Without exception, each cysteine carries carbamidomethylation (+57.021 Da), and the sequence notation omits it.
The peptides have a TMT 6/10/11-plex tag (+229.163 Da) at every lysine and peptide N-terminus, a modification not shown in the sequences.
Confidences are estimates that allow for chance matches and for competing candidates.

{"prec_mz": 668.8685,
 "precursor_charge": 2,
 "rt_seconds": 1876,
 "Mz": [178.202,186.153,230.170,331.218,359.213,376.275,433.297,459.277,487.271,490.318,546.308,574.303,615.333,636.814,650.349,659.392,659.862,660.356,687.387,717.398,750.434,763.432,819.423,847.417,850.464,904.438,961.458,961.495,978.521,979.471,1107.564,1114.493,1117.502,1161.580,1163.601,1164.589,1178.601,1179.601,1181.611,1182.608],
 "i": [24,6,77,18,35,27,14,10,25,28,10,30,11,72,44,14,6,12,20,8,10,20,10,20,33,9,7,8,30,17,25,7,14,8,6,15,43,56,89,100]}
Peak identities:
mz,ion
376.275,y1 +K
433.297,y2 +G
490.318,y3 +G
650.349,y4 +C
763.432,y5 +L
850.464,y6 +S
978.521,y7 +Q
359.213,b1 +E
487.271,b2 +Q
574.303,b3 +S
687.387,b4 +L
847.417,b5 +C
904.438,b6 +G
961.458,b7 +G
961.495,y7-17
331.218,a1
459.277,a2
546.308,a3
659.392,a4
819.423,a5
659.862,prec-18(2+)
660.356,prec-17(2+)
230.170,intact tag
Interpretation: EQSLCGGK, 99%
Modified residues: only the fixed ones | Theoretical neutral mass: 1335.7222 Da | Error: +0.2 ppm | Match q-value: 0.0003 | From protein: Integrin beta-2 (Itgb2, P11835) | Order not fixed by the main ion series: none

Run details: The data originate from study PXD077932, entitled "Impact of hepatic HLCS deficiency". Organism of origin: Mus musculus. Conditions of this sample: run type: fraction series; material: liver; genotype: Hlcs floxed; time: 24 h fasted; tmt mix: eGFP-injected control and iCre-injected Hlcs liver knockout; fraction: 14. The digesting enzyme was trypsin. Which instrument and fragmentation? Orbitrap Fusion Lumos and HCD.